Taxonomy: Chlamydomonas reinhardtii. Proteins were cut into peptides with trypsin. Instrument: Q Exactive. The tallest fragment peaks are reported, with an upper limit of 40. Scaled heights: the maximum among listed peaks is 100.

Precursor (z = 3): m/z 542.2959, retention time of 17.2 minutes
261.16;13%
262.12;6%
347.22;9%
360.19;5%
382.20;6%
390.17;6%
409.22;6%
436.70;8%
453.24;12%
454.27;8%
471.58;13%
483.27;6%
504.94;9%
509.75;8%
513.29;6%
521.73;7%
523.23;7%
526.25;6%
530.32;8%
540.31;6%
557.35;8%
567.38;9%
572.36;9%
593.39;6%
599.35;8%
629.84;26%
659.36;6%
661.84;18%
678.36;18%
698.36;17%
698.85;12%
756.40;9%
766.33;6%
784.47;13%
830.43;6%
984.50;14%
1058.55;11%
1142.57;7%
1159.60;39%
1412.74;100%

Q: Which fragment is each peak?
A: 261.16 y3, 540.31 y6-NH3, 557.35 y6, 629.84 y13^2, 678.36 y14^2, 698.36 y15-NH3^2, 756.40 y16^2, 784.47 y9, 1058.55 y11, 1142.57 y12-NH3, 1159.60 y12, 1412.74 y15

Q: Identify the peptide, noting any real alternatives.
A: IVGPVTNC(cam)GAVKPAGGK (confidence 99%)

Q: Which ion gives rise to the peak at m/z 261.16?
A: m/z 261.16 is labelled y3, which refers to the last 3 residues (GGK), charge 1+.

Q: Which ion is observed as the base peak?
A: What appears at m/z 1412.74 is y15, namely the last 15 residues (GPVTNCGAVKPAGGK), charge 1+.

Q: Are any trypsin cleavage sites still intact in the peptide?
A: The peptide contains none.